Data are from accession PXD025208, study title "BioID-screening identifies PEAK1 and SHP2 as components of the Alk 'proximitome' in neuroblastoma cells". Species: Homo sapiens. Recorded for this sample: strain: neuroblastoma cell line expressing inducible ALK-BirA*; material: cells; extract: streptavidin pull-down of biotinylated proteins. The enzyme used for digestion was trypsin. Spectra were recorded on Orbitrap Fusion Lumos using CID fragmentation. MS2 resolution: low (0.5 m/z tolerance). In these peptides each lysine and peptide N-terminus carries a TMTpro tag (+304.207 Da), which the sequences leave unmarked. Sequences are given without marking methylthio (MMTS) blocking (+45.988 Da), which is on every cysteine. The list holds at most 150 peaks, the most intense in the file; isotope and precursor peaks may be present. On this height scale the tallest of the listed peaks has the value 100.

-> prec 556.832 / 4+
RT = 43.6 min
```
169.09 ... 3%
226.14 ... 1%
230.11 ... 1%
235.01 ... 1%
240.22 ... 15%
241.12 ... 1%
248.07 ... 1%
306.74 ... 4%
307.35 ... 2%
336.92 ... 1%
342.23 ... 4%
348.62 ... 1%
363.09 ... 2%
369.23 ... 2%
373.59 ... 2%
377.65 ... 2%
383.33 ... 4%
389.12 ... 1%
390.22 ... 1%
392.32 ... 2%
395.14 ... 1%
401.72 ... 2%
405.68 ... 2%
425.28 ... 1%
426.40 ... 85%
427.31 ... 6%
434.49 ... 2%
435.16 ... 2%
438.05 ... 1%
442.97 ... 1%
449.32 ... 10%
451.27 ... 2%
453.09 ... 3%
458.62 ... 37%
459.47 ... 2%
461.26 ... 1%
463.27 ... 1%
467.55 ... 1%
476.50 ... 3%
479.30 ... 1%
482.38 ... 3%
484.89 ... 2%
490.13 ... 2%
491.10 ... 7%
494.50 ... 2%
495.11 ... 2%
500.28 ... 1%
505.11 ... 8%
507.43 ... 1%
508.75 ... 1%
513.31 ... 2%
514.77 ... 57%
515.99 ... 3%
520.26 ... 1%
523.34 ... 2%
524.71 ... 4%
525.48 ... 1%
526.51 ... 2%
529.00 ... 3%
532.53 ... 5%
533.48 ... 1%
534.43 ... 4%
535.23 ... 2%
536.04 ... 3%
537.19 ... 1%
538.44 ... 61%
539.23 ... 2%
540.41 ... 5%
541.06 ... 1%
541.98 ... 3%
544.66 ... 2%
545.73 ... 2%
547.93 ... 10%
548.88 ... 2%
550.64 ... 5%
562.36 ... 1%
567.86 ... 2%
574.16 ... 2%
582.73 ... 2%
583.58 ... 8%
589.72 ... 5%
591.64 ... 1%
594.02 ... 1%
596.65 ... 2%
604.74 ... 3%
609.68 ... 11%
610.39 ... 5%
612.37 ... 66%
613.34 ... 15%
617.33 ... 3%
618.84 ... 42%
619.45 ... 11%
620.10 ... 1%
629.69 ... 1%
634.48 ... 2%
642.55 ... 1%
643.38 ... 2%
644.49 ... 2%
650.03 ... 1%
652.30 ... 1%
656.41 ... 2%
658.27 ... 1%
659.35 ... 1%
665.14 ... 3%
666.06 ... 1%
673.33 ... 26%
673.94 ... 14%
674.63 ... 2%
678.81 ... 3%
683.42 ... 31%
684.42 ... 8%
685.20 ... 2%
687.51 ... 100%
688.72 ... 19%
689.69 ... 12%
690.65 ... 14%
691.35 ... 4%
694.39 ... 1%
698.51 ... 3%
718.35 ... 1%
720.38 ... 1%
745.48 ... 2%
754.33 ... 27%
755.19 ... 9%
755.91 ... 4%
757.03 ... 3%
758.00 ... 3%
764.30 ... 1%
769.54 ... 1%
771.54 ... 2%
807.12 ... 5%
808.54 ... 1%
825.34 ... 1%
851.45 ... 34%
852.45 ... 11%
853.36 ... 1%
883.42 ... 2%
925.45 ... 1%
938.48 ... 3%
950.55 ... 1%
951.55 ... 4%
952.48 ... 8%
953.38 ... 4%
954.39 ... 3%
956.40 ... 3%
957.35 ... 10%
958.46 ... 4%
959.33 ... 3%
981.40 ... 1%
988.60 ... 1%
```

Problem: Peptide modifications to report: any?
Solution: No, none.

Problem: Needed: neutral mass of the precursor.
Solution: 2223.299 Da = 4 × (m/z − 1.00728).

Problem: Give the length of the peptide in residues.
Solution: Length: 16 residues.

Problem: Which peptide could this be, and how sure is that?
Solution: KDVLTAHPAAPGPVSR (confident, 99%)

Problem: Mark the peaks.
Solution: [(426.40, "y9²⁺"), (514.77, "b9³⁺"), (538.44, "b10³⁺"), (583.58, "b5²⁺"), (612.37, "y6"), (613.34, "y6+i"), (618.84, "b6²⁺"), (683.42, "y7"), (684.42, "y7+i"), (754.33, "y8"), (755.19, "y8+i"), (807.12, "b10²⁺"), (851.45, "y9"), (951.55, "b3")]